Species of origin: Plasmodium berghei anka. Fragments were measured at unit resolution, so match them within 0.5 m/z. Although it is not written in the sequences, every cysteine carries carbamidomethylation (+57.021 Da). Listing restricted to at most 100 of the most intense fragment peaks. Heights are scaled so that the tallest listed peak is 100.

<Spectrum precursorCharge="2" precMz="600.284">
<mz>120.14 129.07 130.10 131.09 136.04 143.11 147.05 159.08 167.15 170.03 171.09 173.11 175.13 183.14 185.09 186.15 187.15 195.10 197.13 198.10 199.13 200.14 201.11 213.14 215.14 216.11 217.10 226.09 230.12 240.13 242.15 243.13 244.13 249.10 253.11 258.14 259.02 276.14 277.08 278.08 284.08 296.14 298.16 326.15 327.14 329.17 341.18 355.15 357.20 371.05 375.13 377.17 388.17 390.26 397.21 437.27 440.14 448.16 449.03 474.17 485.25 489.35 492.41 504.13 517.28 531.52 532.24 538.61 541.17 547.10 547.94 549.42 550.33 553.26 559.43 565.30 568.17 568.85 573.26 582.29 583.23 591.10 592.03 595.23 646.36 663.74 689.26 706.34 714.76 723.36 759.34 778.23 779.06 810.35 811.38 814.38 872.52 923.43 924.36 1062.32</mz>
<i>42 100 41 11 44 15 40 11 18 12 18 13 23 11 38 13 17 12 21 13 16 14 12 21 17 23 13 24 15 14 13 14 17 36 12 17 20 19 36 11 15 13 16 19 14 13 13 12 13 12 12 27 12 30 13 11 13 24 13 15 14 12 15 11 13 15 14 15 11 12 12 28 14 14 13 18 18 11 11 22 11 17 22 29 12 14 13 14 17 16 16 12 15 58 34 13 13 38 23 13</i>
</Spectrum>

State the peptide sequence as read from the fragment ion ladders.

Converting the precursor at m/z 600.284 (2+) to neutral mass gives 1198.553 Da.

For the y series, read from the C-terminus and start from water plus a proton (19.018):
y1 147.05: +128.03 = K/Q
y2 276.14: +129.09 = E
y3 377.17: +101.03 = T
y4 448.16: +70.99 = A
y5 595.23: +147.07 = F
y6 723.36: +128.13 = K/Q
y7 810.35: +86.99 = S
y8 923.43: +113.08 = L/I
Step from the last y ion to MH+: 276.13 = tentatively E + F, or E + M(+15.99), or L/I + Y, order unknown

b ions read from the N-terminal end; the starting point is a proton (1.007):
b2 277.08: +276.07 = tentatively E + F, or E + M(+15.99), or L/I + Y, order unknown
b3 390.26: +113.18 = L/I

Sequence with mass gaps: <gap 276.07>LS(K/Q)FATE(K/Q). L is written for L/I.

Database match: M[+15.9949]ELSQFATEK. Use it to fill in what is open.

276.07 = M[+15.9949]E (calculated 276.078)
Total: 1198.554 Da calculated, 1198.553 Da from the precursor.

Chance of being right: 0.99
Explained peaks: 129.07 is y1-18, 147.05 is y1, 249.10 is a2, 258.14 is y2-18, 259.02 is b2-18, 276.14 is y2, 277.08 is b2, 377.17 is y3, 390.26 is b3, 448.16 is y4, 595.23 is y5, 706.34 is y6-17, 723.36 is y6, 810.35 is y7, 811.38 is y7+i, 923.43 is y8